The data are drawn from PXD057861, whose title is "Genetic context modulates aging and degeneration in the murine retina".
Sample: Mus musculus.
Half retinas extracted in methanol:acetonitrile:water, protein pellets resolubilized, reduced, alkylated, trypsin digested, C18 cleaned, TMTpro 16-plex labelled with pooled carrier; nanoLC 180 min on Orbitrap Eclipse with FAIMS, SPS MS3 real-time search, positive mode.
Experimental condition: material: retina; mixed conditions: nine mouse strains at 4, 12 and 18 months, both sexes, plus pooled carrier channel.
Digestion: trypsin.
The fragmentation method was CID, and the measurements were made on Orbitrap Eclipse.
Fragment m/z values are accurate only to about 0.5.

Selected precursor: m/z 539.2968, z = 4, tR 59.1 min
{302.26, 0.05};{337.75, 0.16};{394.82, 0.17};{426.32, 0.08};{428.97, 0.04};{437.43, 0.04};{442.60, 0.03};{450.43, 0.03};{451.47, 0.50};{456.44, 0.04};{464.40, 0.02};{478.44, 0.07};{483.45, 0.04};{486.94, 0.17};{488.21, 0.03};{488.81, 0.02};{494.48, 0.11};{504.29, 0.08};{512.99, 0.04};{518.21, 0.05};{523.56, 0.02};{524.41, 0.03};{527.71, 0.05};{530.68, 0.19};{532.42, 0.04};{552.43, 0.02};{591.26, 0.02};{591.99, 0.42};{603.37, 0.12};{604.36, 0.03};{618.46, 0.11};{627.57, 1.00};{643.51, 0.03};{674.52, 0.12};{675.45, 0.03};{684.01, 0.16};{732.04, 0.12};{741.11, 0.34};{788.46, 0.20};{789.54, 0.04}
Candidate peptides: {"(tmtpro)-INAANIATDDERDK(tmtpro)": "99%"}
Modifications: a TMTpro tag on the N-terminus and a TMTpro tag on K14
Precursor mass error: +0.3 ppm
Intensity explained: 78%
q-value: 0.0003
Stretches of unproven order: I1-N2, T8-D10, E11-D13
Fragment assignments:
b4^2: 337.75
y4^2: 426.32
y1: 451.47
b7^2: 486.94
y10^3: 494.48
b2: 532.42
y7^2: 591.99
b3: 603.37
b3 13C: 604.36
y8-H2O^2: 618.46
y8^2: 627.57
b4: 674.52
b4 13C: 675.45
y9^2: 684.01
y10-H2O^2: 732.04
y10^2: 741.11
b5: 788.46
b5 13C: 789.54